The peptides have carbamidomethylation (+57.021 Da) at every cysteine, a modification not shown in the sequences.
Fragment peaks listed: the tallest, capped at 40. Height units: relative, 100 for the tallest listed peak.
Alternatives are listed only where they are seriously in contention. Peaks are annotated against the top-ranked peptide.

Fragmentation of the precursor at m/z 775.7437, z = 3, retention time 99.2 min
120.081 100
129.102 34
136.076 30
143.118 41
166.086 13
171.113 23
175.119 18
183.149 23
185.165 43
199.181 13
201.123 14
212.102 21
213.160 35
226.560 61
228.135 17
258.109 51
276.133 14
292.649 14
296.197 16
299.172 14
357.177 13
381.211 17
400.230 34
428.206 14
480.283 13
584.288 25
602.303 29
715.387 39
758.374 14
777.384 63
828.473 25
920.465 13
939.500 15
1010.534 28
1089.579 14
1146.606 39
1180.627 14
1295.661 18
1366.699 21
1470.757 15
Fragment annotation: 120.081 immonium F | 129.102 y1-18 | 136.076 immonium Y | 143.118 a2 | 171.113 b2 | 299.172 b3 | 357.177 internal VQE | 428.206 b4 | 939.500 y8 | 1010.534 y9 | 1180.627 y11 | 1295.661 y12 | 1366.699 y13
Ranking:
#1 AVQEVAFTLADGIAYVEAAMKK [high]
Modifications: none; Calculated mass: 2324.2086 Da; Precursor error: +0.3 ppm; Intensity explained: 35%; Taxon: Fervidobacterium pennivorans; Observed mass: 2324.209 Da; Cleavage: one end was not made by the enzyme; Residues the ladder does not order: A1-V2, V5-L9, G12-I13, Y15-K22

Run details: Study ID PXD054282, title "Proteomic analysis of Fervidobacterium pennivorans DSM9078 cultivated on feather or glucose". Sample from Fervidobacterium pennivorans DSM 9078. Recorded for this sample: strain: DSM 9078; genome: CP003260. The enzyme used for digestion was trypsin. Data acquired on Orbitrap Exploris 480.